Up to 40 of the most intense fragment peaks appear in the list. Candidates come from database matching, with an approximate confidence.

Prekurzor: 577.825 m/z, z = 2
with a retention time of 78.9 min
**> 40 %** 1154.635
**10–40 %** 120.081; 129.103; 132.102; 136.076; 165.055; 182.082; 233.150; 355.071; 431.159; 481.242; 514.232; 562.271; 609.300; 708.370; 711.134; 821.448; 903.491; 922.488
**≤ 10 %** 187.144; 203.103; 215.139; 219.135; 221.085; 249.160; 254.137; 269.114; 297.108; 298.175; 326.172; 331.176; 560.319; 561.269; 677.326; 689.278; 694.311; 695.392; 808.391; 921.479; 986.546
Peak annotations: 132.102: y1; 203.103: a2; 215.139: y2-H2O; 233.150: y2; 481.242: b4; 609.300: b5; 708.370: b6; 821.448: b7
Likeliest peptide: TEHLQVITTL (firm, 99%)
Modified residues: none
Monoisotopic mass: 1153.6343 Da
Intensity explained: 21%
Bonds covered: 6 of 9
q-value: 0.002
Taxon: Homo sapiens
Neutral mass: 1153.635 Da

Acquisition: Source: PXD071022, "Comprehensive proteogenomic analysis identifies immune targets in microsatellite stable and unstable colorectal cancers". Organism: Homo sapiens. Experimental condition: material: primary tumor tissue (colon); clinical group: colorectal adenocarcinoma; extract: HLA class I peptides (W6/32 immunoprecipitation). No protease step here; the peptides were measured undigested. The spectra were recorded on Orbitrap Ascend.